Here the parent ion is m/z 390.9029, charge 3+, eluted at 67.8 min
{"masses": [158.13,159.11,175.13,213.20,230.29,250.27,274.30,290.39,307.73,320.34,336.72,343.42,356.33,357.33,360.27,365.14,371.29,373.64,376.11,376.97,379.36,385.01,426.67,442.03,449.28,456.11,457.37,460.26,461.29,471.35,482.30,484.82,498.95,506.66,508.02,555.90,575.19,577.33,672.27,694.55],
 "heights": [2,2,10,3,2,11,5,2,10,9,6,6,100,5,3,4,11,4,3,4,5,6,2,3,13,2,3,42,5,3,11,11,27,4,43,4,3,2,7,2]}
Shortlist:
1. [TMT6plex]-LRPDWVR: 0.99
Mods: a TMT 6/10/11-plex tag on the N-terminus
Theoretical neutral mass: 1169.6872 Da
Precursor error: -0.3 ppm
Share of listed intensity explained: 63%
Cleavages seen: 6 of 6
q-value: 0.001
From protein: Ecotropic viral integration site 5 protein (PAPYR_11138, A0ABQ8U7C1)
Protein positions: 528-534
Protein's organism: Paratrimastix pyriformis
Measured neutral mass: 1169.687 Da
Residues whose order the peaks leave open: none
Assignments:
m/z 175.13: y1
m/z 274.30: y2
m/z 460.26: y3
m/z 575.19: y4
m/z 672.27: y5
m/z 336.72: y5 2+
m/z 343.42: b1
m/z 250.27: b2 2+
m/z 356.33: b4 2+
m/z 449.28: b5 2+
m/z 498.95: b6 2+
m/z 158.13: y1-NH3
m/z 482.30: b2-NH3
m/z 471.35: a2
m/z 461.29: y3 iso1

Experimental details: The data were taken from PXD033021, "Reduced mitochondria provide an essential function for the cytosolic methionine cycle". Sampled organism(s): Paratrimastix pyriformis. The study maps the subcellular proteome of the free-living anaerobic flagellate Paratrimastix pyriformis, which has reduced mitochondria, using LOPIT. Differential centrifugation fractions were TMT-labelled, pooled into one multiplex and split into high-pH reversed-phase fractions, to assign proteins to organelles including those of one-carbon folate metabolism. The sample: material: cells; tmt channels: differential centrifugation subcellular fractions (LOPIT). The sample was digested using trypsin. Acquired on Orbitrap Fusion with CID. Fragment tolerance: 0.5 m/z.